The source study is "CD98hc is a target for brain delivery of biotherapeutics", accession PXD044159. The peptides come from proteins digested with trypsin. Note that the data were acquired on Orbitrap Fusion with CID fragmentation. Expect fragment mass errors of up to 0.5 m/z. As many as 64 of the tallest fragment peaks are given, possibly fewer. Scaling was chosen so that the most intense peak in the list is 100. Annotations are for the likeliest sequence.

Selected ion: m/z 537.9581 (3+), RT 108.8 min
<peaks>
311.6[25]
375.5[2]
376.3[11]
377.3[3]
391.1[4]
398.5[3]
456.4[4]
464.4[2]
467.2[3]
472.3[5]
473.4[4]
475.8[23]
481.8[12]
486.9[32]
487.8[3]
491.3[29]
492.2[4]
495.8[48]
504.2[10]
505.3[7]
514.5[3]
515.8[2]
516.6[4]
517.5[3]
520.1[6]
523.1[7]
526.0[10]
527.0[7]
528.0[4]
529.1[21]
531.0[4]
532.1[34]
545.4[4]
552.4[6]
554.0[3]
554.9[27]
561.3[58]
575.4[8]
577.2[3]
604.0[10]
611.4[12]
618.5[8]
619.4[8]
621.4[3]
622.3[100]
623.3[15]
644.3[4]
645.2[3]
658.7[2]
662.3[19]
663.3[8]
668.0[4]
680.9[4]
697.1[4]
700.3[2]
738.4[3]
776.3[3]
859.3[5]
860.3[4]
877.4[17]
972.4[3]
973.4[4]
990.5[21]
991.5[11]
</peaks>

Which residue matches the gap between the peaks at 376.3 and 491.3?
The distance between the peaks is 115.0, which fits the residue mass of aspartate (D), 115.0.

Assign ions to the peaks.
376.3 (y1), 491.3 (y2), 622.3 (y3), 311.6 (y3++), 475.8 (y6++), 554.9 (y8++), 611.4 (y9++), 668.0 (y10++), 391.1 (b3), 504.2 (b4), 662.3 (b6), 776.3 (b7), 877.4 (b8), 990.5 (b9), 495.8 (b9++), 644.3 (b6-H2O), 486.9 (b9-H2O++), 561.3 (b5 or b10++), 532.1 (precursor-H2O+++), 377.3 (y1 M+1), 492.2 (y2 M+1), 623.3 (y3 M+1), 663.3 (b6 M+1), 991.5 (b9 M+1)

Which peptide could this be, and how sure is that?
YNILGTNTIMDK[TMT6plex]
Match probability: 0.99

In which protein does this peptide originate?
Heterogeneous nuclear ribonucleoprotein U (HNRNPU, Q00839), residues 525 to 536.

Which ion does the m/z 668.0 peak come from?
That peak, m/z 668.0, is y10++: the last 10 residues (ILGTNTIMDK), charge 2+.

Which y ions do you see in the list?
y1, y2, y3, y6, y8, y9 and y10.

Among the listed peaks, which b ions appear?
b3, b4, b6, b7, b8 and b9.